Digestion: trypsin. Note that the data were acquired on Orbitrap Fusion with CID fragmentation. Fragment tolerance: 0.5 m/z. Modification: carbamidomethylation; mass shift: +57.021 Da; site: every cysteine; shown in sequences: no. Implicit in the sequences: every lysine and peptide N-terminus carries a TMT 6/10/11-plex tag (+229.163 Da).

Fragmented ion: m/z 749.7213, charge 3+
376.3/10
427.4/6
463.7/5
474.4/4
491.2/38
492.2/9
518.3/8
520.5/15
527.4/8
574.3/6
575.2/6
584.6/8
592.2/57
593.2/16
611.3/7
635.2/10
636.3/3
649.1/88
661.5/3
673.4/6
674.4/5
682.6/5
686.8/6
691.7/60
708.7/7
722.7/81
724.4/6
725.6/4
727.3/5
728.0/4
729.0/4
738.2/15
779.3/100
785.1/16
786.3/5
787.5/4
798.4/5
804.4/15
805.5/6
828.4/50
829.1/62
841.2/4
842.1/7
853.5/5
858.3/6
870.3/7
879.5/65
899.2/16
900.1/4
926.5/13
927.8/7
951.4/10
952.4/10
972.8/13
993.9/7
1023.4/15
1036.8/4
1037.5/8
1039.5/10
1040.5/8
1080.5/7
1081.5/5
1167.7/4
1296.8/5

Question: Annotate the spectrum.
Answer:
  376.3 y3
  491.2 y4
  592.2 y5
  804.4 y7
  951.4 y8
  1080.5 y9
  661.5 y11++
  635.2 b3
  798.4 b4
  926.5 b5
  1039.5 b6
  520.5 b6++
  1167.7 b7
  584.6 b7++
  1296.8 b8
  649.1 b8++
  722.7 b9++
  779.3 b10++
  828.4 b11++
  879.5 b12++
  1037.5 b15++
  574.3 y5-H2O
  673.4 y6-H2O
  492.2 y4 M+1
  593.2 y5 M+1
  636.3 b3 M+1
  805.5 y7 M+1
  1040.5 b6 M+1
  1081.5 y9 M+1

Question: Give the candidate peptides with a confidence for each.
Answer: EYLYQLQEFLVTDNSR
ID confidence: 99%
Could also be: -

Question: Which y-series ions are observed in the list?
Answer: y3, y4, y5, y7, y8, y9 and y11.

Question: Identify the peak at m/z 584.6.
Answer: Peak m/z 584.6 -> b7++: the first 7 residues (EYLYQLQ), charge 2+.

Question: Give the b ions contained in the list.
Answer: b3, b4, b5, b6, b7, b8, b9, b10, b11, b12 and b15.